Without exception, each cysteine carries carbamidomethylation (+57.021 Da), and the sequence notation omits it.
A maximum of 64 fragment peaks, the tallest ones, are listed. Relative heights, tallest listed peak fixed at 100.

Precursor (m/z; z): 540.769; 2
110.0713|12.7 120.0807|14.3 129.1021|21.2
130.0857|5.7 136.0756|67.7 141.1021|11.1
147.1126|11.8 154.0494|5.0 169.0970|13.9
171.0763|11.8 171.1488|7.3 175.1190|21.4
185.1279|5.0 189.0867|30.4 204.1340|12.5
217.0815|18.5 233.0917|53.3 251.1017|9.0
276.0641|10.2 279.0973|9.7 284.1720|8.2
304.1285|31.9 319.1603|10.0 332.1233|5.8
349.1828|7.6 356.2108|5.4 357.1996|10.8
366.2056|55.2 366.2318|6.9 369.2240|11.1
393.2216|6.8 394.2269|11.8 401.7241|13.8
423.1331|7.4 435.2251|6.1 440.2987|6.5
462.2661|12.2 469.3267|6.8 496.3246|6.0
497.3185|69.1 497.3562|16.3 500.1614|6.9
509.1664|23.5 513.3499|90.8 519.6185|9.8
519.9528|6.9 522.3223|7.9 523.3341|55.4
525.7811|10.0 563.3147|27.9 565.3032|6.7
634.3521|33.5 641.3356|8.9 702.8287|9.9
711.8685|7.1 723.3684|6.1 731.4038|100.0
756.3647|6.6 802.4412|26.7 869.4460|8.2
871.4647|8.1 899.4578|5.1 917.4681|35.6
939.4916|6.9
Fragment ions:
* 175.12 = y1 +R
* 349.18 = y3 +SS
* 462.27 = y4 +L
* 563.31 = y5 +T
* 634.35 = y6 +A
* 731.40 = y7 +P
* 366.21 = y7²⁺
* 802.44 = y8 +A
* 401.72 = y8²⁺
* 917.47 = y9 +S[Formyl]
* 279.10 = b2 +YS[Formyl]
* 357.20 = y7-H2O²⁺
* 899.46 = y9-H2O
* 332.12 = b3-H2O
* 251.10 = a2
* 136.08 = imm Y
Proposed sequence: YS[Formyl]APATLSSR (90%)
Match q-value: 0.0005; Source protein: PDZ and LIM domain protein 2 (PDLIM2, Q96JY6); Position in protein: 342-351; Neutral mass: 1079.523 Da; Order not shown by the fragments: none

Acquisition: Sample species: Homo sapiens. Recorded for this sample: material: laser-microdissected glomeruli from FFPE kidney allograft biopsy. Proteins were subjected to digestion with trypsin. Acquisition was done on Orbitrap Fusion Lumos.